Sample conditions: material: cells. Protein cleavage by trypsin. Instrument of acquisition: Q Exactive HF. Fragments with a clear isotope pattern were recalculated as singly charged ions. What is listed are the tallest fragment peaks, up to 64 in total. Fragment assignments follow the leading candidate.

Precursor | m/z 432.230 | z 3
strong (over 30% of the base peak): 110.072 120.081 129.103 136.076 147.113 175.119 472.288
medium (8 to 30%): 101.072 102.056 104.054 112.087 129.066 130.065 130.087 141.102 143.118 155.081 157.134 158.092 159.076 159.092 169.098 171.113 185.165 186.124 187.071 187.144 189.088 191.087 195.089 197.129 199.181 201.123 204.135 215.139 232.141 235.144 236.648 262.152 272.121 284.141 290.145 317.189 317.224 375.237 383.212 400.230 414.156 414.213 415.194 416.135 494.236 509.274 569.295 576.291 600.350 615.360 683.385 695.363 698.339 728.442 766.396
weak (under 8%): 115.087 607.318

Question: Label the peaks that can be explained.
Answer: 102.056 = E immonium, 110.072 = H immonium, 112.087 = R-NH3 immonium, 158.092 = y1-NH3, 175.119 = y1, 195.089 = b2, 236.648 = y4^2, 262.152 = y2, 375.237 = y3, 472.288 = y4, 494.236 = b5, 607.318 = b6

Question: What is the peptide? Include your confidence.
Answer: GHLGEITDPLSR (very strong, 99%)

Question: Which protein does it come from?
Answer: Aminopeptidase N (pepN6, A0ABY3Z650), residues 561 to 572.

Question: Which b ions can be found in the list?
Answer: b2, b5 and b6.

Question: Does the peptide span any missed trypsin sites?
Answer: The peptide contains none.